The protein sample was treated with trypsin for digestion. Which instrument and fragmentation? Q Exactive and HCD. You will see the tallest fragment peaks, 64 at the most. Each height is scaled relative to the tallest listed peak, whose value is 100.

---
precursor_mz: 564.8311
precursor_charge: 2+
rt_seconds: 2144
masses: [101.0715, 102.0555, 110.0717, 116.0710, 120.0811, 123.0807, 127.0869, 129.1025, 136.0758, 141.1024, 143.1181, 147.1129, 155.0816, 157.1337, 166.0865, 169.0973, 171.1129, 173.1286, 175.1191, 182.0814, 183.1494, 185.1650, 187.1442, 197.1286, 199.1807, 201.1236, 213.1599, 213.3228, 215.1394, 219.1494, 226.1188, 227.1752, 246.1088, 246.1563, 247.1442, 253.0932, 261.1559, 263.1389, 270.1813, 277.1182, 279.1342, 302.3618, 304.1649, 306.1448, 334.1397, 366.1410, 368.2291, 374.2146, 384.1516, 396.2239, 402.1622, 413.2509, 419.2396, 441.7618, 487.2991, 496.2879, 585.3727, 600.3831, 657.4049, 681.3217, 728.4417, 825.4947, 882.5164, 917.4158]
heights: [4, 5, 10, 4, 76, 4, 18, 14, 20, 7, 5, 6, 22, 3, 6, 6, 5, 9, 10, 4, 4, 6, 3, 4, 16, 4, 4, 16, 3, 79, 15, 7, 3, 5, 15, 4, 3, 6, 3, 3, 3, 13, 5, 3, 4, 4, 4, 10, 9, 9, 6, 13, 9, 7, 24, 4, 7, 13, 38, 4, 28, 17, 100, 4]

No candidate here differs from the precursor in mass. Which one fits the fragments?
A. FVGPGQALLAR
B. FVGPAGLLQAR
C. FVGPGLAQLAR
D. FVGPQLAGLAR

FVGPAGLLQAR, option B. b and y ions matched: 9 for A, 13 for B, 10 for C and 11 for D.

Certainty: 99%
Assignments: 882.5164 -> y9 | 219.1494 -> a2 | 120.0811 -> immonium F | 657.4049 -> y6 | 728.4417 -> y7 | 487.2991 -> y4 | 155.0816 -> GP internal | 127.0869 -> GP-CO internal | 825.4947 -> y8 | 199.1807 -> LL-CO internal | 247.1442 -> b2 | 226.1188 -> GPA internal | 413.2509 -> y8(2+) | 600.3831 -> y5 | 374.2146 -> y3 | 175.1191 -> y1 | 441.7618 -> y9(2+) | 141.1024 -> PA-CO internal | 227.1752 -> LL internal | 169.0973 -> PA internal | 143.1181 -> GL-CO internal | 304.1649 -> b3 | 246.1563 -> y2 | 171.1129 -> GL internal | 101.0715 -> immonium Q